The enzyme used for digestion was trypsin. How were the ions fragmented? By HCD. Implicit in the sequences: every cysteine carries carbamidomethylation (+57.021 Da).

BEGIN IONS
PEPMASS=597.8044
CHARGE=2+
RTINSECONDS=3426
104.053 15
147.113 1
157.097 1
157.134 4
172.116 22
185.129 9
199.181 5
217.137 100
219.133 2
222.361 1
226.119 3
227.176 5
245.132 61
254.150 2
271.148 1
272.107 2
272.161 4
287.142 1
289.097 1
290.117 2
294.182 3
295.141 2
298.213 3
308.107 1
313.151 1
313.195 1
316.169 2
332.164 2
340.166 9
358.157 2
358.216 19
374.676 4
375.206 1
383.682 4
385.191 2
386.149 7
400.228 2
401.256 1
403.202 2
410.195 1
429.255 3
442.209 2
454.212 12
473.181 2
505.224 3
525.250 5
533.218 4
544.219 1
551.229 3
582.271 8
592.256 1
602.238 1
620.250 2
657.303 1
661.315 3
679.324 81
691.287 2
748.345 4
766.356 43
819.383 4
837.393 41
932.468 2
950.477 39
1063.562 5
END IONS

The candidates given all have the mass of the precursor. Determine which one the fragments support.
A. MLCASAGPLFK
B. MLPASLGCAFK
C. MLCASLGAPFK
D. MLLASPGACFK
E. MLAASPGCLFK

Option D, MLLASPGACFK. Matching the b and y ions to the spectrum gives 6 for A, 7 for B, 5 for C, 15 for D and 6 for E.

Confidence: 0.99
Peak annotations:
* 217.137 = a2
* 679.324 = y6
* 245.132 = b2
* 766.356 = y7
* 837.393 = y8
* 950.477 = y9
* 358.216 = b3
* 104.053 = imm M
* 454.212 = y3
* 340.166 = y6++
* 185.129 = internal LA
* 582.271 = y5
* 386.149 = internal PGAC
* 525.250 = y4
* 227.176 = internal LL
* 1063.562 = y10
* 199.181 = internal LL-CO
* 374.676 = y7-H2O++
* 272.161 = internal LAS
* 533.218 = internal PGACF
* 383.682 = y7++
* 157.134 = internal LA-CO
* 819.383 = y8-H2O
* 748.345 = y7-H2O
* 298.213 = internal LLA
* 294.182 = y2
* 429.255 = b4
* 226.119 = internal PGA
* 932.468 = y9-H2O
* 254.150 = internal LAS-H2O
* 147.113 = y1
* 308.107 = internal CF
* 313.151 = internal ASPG
* 401.256 = a4
* 410.195 = y8-H2O++
* 289.097 = internal GAC